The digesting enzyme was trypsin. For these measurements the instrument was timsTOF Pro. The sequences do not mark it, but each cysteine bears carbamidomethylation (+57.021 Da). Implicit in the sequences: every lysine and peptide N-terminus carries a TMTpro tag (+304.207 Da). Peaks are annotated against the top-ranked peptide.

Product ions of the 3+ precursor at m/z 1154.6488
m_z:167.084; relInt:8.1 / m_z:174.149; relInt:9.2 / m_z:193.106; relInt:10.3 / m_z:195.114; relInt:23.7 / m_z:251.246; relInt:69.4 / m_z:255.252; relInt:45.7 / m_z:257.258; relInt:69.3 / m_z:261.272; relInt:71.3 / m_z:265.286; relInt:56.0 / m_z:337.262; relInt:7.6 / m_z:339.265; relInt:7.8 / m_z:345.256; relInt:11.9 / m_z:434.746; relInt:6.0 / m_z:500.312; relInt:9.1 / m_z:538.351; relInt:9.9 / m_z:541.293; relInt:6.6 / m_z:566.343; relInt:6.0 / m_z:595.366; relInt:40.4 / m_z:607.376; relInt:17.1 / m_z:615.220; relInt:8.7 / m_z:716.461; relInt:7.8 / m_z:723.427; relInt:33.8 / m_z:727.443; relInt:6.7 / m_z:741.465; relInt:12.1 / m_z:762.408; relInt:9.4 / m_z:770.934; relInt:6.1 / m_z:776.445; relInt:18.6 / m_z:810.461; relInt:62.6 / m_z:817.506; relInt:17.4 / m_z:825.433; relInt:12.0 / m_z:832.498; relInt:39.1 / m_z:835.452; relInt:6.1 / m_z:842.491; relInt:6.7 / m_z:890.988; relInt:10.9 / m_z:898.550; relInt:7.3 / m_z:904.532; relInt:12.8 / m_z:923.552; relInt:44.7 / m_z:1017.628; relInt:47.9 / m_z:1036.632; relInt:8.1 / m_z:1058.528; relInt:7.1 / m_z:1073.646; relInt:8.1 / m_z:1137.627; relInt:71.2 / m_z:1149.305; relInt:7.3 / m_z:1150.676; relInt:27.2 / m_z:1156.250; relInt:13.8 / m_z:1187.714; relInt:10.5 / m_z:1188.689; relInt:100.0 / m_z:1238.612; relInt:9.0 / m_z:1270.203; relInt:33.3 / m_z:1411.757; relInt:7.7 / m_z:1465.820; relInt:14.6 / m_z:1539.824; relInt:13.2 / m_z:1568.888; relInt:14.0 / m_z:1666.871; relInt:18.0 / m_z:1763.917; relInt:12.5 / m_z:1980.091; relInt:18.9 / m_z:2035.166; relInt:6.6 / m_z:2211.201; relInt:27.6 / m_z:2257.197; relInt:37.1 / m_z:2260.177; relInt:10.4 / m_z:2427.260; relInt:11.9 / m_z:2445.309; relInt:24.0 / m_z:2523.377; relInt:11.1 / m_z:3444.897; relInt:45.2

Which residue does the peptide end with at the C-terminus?
That is lysine (K).

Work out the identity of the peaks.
[(195.114, "internal PP"), (538.351, "y_2+"), (595.366, "y_3+"), (716.461, "b_4+"), (723.427, "y_4+"), (810.461, "y_5+"), (817.506, "b_5+"), (825.433, "y_12-H2O++"), (890.988, "y_13++"), (904.532, "b_6+"), (923.552, "y_6+"), (1017.628, "b_7+"), (1036.632, "y_7+"), (1137.627, "y_18++"), (1150.676, "y_8+"), (1188.689, "b_9+"), (1411.757, "y_10+"), (1465.820, "y_25++"), (1539.824, "y_11+"), (1568.888, "b_13+"), (1763.917, "y_13-NH3+"), (2211.201, "b_18+"), (2257.197, "y_18-NH3+"), (2427.260, "y_20-H2O+"), (2445.309, "y_20+")]

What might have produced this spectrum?
#1 VQLATSIGNPPVSLLQQCTNILSQGSK, 99%

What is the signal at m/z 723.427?
The signal at m/z 723.427 is annotated y_4+: the last 4 residues (QGSK), charge 1+.